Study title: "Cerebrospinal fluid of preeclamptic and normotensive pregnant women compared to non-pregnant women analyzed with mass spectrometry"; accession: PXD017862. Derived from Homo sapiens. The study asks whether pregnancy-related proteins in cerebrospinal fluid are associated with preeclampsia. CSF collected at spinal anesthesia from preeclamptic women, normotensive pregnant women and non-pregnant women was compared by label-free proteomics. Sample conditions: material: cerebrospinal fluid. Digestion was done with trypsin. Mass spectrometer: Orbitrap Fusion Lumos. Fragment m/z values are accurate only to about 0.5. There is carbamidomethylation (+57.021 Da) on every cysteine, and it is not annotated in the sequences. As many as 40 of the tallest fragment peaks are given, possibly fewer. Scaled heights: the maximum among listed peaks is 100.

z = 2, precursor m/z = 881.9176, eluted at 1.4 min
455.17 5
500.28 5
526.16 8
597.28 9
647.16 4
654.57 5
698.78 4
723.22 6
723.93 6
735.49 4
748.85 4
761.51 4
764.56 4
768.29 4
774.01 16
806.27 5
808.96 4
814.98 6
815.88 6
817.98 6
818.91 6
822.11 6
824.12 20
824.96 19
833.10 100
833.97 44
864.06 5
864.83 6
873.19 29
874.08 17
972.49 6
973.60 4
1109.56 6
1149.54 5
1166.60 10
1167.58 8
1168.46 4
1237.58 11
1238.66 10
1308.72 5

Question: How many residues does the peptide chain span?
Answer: 16 residues.

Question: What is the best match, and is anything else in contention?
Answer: SETHAAGHSQEKTHSR
How sure: confident, 99%
Next best: none

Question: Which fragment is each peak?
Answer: 455.17 b4 | 500.28 y4 | 526.16 b5 | 597.28 b6 | 774.01 y14 2+ | 873.19 precursor-H2O 2+ | 972.49 y8 | 973.60 y8 13C | 1109.56 y9 | 1149.54 y10-NH3 | 1166.60 y10 | 1167.58 y10 13C | 1237.58 y11 | 1238.66 y11 13C | 1308.72 y12

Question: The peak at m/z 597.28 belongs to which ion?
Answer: The signal at m/z 597.28 is annotated b6: the first 6 residues (SETHAA), charge 1+.

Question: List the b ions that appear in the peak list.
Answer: b4, b5 and b6.

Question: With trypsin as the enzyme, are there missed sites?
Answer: Total missed: 1 (after K12).